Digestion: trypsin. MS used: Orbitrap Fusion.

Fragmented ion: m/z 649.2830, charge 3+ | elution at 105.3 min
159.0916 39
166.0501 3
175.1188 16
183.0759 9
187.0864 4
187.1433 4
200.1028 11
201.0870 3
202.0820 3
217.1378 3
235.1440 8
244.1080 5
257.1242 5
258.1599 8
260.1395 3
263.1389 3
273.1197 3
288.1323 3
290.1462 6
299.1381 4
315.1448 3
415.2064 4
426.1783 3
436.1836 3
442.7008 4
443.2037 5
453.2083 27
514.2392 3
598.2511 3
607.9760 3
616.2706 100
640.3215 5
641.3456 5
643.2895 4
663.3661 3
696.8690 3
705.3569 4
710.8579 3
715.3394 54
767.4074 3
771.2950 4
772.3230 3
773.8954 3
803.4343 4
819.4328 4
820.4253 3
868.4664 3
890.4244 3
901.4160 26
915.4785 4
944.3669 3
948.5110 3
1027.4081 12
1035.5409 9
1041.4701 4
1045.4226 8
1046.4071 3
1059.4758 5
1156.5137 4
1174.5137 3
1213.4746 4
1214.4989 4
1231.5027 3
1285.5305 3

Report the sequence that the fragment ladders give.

Charge 3+ and m/z 649.2830 put the neutral mass of the precursor at 1944.827 Da.

Series: y; read from: C-terminus; start: water plus a proton (19.018):
y1 175.1188: +156.1010 = R
y2 290.1462: +115.0274 = D
y3 453.2083: +163.0621 = Y
y4 616.2706: +163.0623 = Y
y5 715.3394: +99.0688 = V
y6 901.4160: +186.0766 = W
y8 1059.4758: +158.0598 = a gap that may be A + S, or G + T (this step gives no order)
y9 1174.5137: +115.0379 = D
The gap from the last y ion to the whole peptide (MH+) is 771.32, which corresponds to an unread stretch

b series from the N-terminal end, starting value H+ (1.007):
b2 200.1028: +199.0955 = a gap that may be A + Q (this step gives no order)
b3 257.1242: +57.0214 = G
b4 443.2037: +186.0795 = W
b5 514.2392: +71.0355 = A
b6 643.2895: +129.0503 = E
b7 772.3230: +129.0335 = E
b9 944.3669: +172.0439 = a gap that may be D + G (this step gives no order)
b10 1045.4226: +101.0557 = T
b11 1231.5027: +186.0801 = W

Across the two ladders, b 944.3669 to the complement of y 1059.4758: 57.00 = G

Result: <gap 199.0955>GWAEEDGTWVYYDR, incomplete where a mass is shown.

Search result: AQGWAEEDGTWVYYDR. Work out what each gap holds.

AQ accounts for the 199.0955 gap (calc. 199.096).
Whole peptide: calculated 1944.828 Da, measured 1944.827.

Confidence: secure
Fragment assignments: 159.0916 (Imm-W), 175.1188 (y_1+), 183.0759 (b_2-NH3+), 200.1028 (b_2+), 201.0870 (int(AE)), 235.1440 (int(VY-CO)), 244.1080 (int(GW)), 257.1242 (b_3+), 260.1395 (int(TW-CO)), 263.1389 (int(VY)), 273.1197 (y_2-NH3+), 288.1323 (int(TW)), 290.1462 (y_2+), 315.1448 (int(GWA)), 415.2064 (a_4+), 426.1783 (b_4-NH3+), 436.1836 (y_3-NH3+), 442.7008 (y_6-NH3++), 443.2037 (b_4+), 453.2083 (y_3+), 514.2392 (b_5+), 616.2706 (y_4+), 643.2895 (b_6+), 715.3394 (y_5+), 772.3230 (b_7+), 901.4160 (y_6+), 944.3669 (b_9+), 1027.4081 (b_10-H2O+), 1041.4701 (y_8-H2O+), 1045.4226 (b_10+), 1059.4758 (y_8+), 1156.5137 (y_9-H2O+), 1174.5137 (y_9+), 1213.4746 (b_11-H2O+), 1231.5027 (b_11+), 1285.5305 (y_10-H2O+)